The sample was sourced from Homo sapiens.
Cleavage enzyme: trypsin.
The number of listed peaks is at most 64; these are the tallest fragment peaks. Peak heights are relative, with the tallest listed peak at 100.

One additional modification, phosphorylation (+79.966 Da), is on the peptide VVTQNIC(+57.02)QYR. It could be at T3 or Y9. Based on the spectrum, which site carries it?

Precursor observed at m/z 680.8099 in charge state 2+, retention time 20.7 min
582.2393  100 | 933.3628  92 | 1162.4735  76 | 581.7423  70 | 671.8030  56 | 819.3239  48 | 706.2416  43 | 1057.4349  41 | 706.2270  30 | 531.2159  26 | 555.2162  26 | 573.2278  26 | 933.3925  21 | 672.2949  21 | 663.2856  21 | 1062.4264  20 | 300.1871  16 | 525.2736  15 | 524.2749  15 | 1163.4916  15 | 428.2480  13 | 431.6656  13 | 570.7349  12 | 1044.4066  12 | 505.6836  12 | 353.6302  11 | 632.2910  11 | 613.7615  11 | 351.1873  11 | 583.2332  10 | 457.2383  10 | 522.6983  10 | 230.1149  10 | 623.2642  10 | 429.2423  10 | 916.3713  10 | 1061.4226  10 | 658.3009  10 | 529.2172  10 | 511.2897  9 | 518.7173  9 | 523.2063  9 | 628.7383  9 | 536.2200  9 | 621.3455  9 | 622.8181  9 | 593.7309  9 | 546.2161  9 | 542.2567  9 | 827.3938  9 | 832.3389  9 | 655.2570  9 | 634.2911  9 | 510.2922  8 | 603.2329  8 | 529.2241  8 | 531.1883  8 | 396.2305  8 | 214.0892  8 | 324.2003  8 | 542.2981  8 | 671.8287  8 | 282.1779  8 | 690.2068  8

The site of modification is Y9; the peptide is VVTQNIC(+57.02)QY(+79.97)R. Putting the modification on Y9 matches y4 at 706.2416, y5 at 819.3239 and y6 at 933.3628; putting it on T3 does not.

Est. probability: 99%
Ions assigned: y3 +QY(+79.97)R at 546.2161, y4 +C(+57.02) at 706.2416, y5 +I at 819.3239, y6 +N at 933.3628, y7 +Q at 1061.4226, y7^2 at 531.2159, y8 +T at 1162.4735, y8^2 at 581.7423, b3 +VVT at 300.1871, b4 +Q at 428.2480, b5 +N at 542.2981, y7-NH3 at 1044.4066, y7-NH3^2 at 522.6983, y8-NH3^2 at 573.2278, b3-H2O at 282.1779, b5-H2O at 524.2749, b5-NH3 at 525.2736, prec-H2O^2 at 671.8030, prec-NH3^2 at 672.2949, int TQ at 230.1149, int TQNI at 457.2383, y8^2 iso1 at 582.2393